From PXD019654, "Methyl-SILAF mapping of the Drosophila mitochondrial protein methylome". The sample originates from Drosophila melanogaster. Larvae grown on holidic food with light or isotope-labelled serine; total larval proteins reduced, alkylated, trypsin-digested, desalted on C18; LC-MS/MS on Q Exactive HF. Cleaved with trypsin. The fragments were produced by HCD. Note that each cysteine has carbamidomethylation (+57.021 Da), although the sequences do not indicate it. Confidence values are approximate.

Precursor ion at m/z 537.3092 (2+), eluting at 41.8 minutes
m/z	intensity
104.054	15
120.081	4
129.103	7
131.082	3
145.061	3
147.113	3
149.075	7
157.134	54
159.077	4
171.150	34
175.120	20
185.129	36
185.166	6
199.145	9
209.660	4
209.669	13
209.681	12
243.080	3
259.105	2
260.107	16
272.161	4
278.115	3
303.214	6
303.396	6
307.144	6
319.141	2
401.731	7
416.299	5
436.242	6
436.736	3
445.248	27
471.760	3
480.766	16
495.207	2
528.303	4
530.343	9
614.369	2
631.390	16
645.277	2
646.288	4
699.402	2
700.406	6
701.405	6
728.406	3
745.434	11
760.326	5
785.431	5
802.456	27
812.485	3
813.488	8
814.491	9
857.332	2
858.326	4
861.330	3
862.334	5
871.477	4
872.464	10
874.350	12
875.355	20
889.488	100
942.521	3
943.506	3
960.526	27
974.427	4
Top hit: LASGNTNLKR 0.99
PTMs: none
Chemical formula: C44H80N16O15
Calculated mass: 1072.5989 Da
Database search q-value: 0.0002
Residues whose order the peaks leave open: none
Peak identities: 889.488: y8, 157.134: a2, 185.129: b2, 960.526: y9, 802.456: y7, 445.248: y8++, 175.120: y1, 631.390: y5, 480.766: y9++, 745.434: y6, 872.464: y8-NH3, 530.343: y4, 401.731: y7++, 303.214: y2, 436.242: y8-H2O++, 416.299: y3, 785.431: y7-NH3, 272.161: b3, 528.303: parent-H2O++, 159.077: int AS, 871.477: y8-H2O, 436.736: y8-NH3++, 943.506: y9-NH3, 145.061: int SG, 471.760: y9-H2O++, 942.521: y9-H2O, 728.406: y6-NH3, 131.082: int AS-CO, 259.105: int SGN, 614.369: y5-NH3